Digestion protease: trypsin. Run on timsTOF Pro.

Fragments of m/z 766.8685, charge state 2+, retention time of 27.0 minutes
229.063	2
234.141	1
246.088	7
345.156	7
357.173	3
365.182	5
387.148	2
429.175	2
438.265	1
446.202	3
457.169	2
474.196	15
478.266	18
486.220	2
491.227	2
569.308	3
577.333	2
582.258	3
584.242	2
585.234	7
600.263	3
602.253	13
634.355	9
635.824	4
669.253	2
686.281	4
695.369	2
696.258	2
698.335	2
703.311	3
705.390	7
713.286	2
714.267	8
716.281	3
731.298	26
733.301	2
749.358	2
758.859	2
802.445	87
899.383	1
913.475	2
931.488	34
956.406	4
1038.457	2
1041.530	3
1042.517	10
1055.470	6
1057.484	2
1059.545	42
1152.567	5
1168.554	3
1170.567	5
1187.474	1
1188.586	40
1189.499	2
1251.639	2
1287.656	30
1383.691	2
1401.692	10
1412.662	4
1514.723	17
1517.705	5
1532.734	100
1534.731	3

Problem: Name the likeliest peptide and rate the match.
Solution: MNVEQEPAGVLMSK
Estimated probability: 0.99

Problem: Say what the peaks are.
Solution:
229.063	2 [b2-NH3]
234.141	1 [y2]
246.088	7 [b2]
345.156	7 [b3]
357.173	3 [VEQ internal]
365.182	5 [y3]
387.148	2 [EQE internal]
429.175	2 [unassigned]
438.265	1 [PAGVL internal]
446.202	3 [a4]
457.169	2 [b4-NH3]
474.196	15 [b4]
478.266	18 [y4]
486.220	2 [unassigned]
491.227	2 [unassigned]
569.308	3 [PAGVLM internal]
577.333	2 [y5]
582.258	3 [unassigned]
584.242	2 [b5-H2O]
585.234	7 [b5-NH3]
600.263	3 [unassigned]
602.253	13 [b5]
634.355	9 [y6]
635.824	4 [y12-NH3++]
669.253	2 [unassigned]
686.281	4 [unassigned]
695.369	2 [unassigned]
696.258	2 [unassigned]
698.335	2 [unassigned]
703.311	3 [unassigned]
705.390	7 [y7]
713.286	2 [b6-H2O]
714.267	8 [b6-NH3]
716.281	3 [unassigned]
731.298	26 [b6]
733.301	2 [unassigned]
749.358	2 [unassigned]
758.859	2 [unassigned]
802.445	87 [y8]
899.383	1 [b8]
913.475	2 [y9-H2O]
931.488	34 [y9]
956.406	4 [b9]
1038.457	2 [b10-NH3]
1041.530	3 [y10-H2O]
1042.517	10 [y10-NH3]
1055.470	6 [b10]
1057.484	2 [unassigned]
1059.545	42 [y10]
1152.567	5 [unassigned]
1168.554	3 [b11]
1170.567	5 [y11-H2O]
1187.474	1 [unassigned]
1188.586	40 [y11]
1189.499	2 [unassigned]
1251.639	2 [unassigned]
1287.656	30 [y12]
1383.691	2 [y13-H2O]
1401.692	10 [y13]
1412.662	4 [unassigned]
1514.723	17 [unassigned]
1517.705	5 [unassigned]
1532.734	100 [precursor]
1534.731	3 [unassigned]

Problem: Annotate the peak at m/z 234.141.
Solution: The ion at m/z 234.141 is y2, corresponding to the last 2 residues (SK), charge 1+.

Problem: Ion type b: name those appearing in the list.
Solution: b2, b3, b4, b5, b6, b8, b9, b10 and b11.

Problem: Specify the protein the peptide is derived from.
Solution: Glycine cleavage system H protein (PDIGIT_LOCUS14417, A0A9W4XRS4), residues 120 to 133.